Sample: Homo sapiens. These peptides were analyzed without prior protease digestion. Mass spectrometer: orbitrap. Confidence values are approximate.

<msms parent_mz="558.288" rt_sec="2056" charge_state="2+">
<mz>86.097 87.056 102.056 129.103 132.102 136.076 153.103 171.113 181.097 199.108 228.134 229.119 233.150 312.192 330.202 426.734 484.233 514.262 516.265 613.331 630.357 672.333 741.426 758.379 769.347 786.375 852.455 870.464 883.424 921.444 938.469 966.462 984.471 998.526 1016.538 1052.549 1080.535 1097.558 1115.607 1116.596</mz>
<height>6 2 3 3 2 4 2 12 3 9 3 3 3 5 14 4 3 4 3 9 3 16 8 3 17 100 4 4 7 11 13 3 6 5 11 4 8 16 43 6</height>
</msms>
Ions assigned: y1+ = 132.102 | y2+ = 233.150 | y3+ = 330.202 | b6+ = 672.333 | b7+ = 786.375 | b8+ = 883.424 | b9+ = 984.471 | y3-H2O+ = 312.192 | b7-NH3+ = 769.347 | b9-H2O+ = 966.462 | b9-NH3++ = 484.233 | a7+ = 758.379 | internal PT-CO = 171.113 | internal PT-H2O = 181.097 | internal PT = 199.108 | L/I immonium = 86.097 | N immonium = 87.056 | E immonium = 102.056
Best match: SPRTTENPTL
Match confidence: highly likely, 90%
Modified residues: none | Chemical formula: C46H78N14O18 | Calculated monoisotopic mass: 1114.5619 Da | Explained intensity: 56% | Cleavages seen: 4 of 9 | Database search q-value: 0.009 | Species: Homo sapiens | Observed mass: 1114.561 Da